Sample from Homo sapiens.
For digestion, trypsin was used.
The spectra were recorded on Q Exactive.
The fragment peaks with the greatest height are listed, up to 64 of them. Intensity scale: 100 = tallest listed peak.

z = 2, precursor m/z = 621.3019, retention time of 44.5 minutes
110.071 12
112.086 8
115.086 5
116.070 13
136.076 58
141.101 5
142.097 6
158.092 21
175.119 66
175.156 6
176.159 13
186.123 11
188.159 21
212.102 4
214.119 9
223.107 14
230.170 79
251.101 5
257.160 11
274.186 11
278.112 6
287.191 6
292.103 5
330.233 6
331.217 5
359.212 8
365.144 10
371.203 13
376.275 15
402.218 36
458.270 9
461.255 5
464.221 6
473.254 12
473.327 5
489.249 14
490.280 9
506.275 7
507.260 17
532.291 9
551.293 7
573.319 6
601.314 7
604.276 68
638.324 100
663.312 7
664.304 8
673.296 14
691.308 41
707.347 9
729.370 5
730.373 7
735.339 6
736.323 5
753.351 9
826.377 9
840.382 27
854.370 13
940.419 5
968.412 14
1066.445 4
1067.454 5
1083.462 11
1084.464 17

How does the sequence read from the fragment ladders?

From precursor m/z 621.3019 and charge 2+, the neutral mass comes to 1240.589 Da.

Take water plus a proton (19.018) as the start and read the y series from the C-terminus:
y1 175.119: +156.101 = R
y2 274.186: +99.067 = V
y4 551.293: +277.107 = a gap (could be N + Y, in either order)
y5 638.324: +87.031 = S
y6 753.351: +115.027 = maybe D
y7 840.382: +87.031 = S
Delta (MH+ - last y): 401.21 = a gap (could be D + G, after taking off the terminal +229.16, in either order)

b series (read from the N-terminus; start 1.007, a proton):
b1 287.191: +286.184 = G with the terminal +229.16
b2 402.218: +115.027 = D
b3 489.249: +87.031 = S
b4 604.276: +115.027 = maybe D
b5 691.308: +87.032 = S
b6 854.370: +163.062 = Y
b7 968.412: +114.042 = N
Going from the last b ion to the whole peptide (MH+ minus water): 255.17 = a gap (could be R + V, in either order)

Reading, N- to C-terminus: [TMT6plex]-GDS<115.027>SYNVR (unresolved stretches are given as masses).

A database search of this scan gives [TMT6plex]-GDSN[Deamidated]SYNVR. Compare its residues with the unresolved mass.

The gap of 115.027 is N[Deamidated], calculated 115.027.
Total: 1240.589 Da calculated, 1240.589 Da from the precursor.

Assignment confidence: 0.99
Peak identities: y5 = 638.324, whole tag = 230.170, b4 = 604.276, y1 = 175.119, imm Y = 136.076, b5 = 691.308, b2 = 402.218, y7 = 840.382, y1-NH3 = 158.092, b5-H2O = 673.296, internal SY-CO = 223.107, b3 = 489.249, b7 = 968.412, y3-NH3 = 371.203, b6 = 854.370, y2-NH3 = 257.160, y2 = 274.186, internal NV-CO = 186.123, internal SYN = 365.144, y6 = 753.351, a6 = 826.377, internal NV = 214.119, imm R-NH3 = 112.086, a5 = 663.312, y4 = 551.293, y6-H2O = 735.339, b1 = 287.191, internal YN = 278.112, internal SY = 251.101, a3 = 461.255, a7 = 940.419, y6-NH3 = 736.323